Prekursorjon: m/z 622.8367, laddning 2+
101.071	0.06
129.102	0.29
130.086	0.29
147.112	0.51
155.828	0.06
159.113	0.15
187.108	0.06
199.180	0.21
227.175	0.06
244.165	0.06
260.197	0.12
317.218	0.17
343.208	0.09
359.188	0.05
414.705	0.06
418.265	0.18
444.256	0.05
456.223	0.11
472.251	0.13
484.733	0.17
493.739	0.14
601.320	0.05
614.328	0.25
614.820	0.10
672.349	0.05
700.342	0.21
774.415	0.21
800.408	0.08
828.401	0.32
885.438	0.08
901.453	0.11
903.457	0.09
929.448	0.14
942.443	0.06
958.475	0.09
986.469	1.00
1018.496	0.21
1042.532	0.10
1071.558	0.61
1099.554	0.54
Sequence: LISSMNVQQPK (confidence 0.90)
Modifications: none
Monoisotopic mass: 1243.6595 Da
Mass error: -0.5 ppm
Explained intensity: 26%
Bond coverage: 3 of 10
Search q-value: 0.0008
Protein's organism: Homo sapiens
Precursor neutral mass: 1243.659 Da
Order not fixed by the main ion series: S3-Q9
Interpreted peaks:
mz,ion
101.071,immonium Q
129.102,y(1)-H2O
130.086,y(1)-NH3
147.112,y(1)
199.180,a(2)
227.175,b(2)
244.165,y(2)
614.328,p-NH3(2+)
1018.496,y(9)

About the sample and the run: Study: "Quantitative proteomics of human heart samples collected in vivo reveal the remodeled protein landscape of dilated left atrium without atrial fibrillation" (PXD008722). Material from Homo sapiens was analysed. Recorded for this sample: material: right atrium biopsy; clinical group: mitral valve regurgitation; fraction: 2. Proteins were digested with trypsin. Instrument = Q Exactive; fragmentation = HCD.